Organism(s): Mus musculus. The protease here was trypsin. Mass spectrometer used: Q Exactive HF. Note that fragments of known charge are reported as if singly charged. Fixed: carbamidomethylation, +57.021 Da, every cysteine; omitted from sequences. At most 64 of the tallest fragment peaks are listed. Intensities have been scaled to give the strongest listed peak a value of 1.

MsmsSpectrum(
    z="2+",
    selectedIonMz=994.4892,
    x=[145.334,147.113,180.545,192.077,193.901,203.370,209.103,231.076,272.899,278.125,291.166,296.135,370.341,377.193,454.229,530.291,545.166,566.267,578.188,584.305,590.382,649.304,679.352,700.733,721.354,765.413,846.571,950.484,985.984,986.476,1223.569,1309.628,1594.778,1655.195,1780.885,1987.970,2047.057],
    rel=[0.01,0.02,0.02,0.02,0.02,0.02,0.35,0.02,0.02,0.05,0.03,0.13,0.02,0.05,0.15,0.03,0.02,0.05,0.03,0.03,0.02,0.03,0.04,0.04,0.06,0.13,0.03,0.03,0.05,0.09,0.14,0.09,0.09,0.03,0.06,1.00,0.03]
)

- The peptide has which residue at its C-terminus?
  K = lysine.

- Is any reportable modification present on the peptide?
  No, nothing to report.

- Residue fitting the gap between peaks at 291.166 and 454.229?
  The distance between the peaks is 163.063, which fits the residue mass of tyrosine (Y), 163.063.

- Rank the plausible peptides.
  AHSVNGITEEANPTIYSGK (0.99)

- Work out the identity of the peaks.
  1987.970 [p+] | 209.103 [b2+] | 454.229 [y4+] | 1223.569 [b12+] | 296.135 [b3+] | 765.413 [y7+] | 1309.628 [y12+] | 985.984 [p-NH3++] | 566.267 [b6+] | 377.193 [b4-H2O+] | 278.125 [b3-H2O+] | 679.352 [b7+] | 291.166 [y3+] | 147.113 [y1+]

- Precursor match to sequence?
  Compared with the calculated m/z (994.4896), the error amounts to -0.4 ppm.

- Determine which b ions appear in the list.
  b2, b3, b6, b7 and b12.

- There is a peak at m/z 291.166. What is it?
  Ion: y3+. m/z: 291.166. Corresponds to the last 3 residues (SGK), charge 1+.

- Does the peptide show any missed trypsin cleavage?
  Zero missed sites.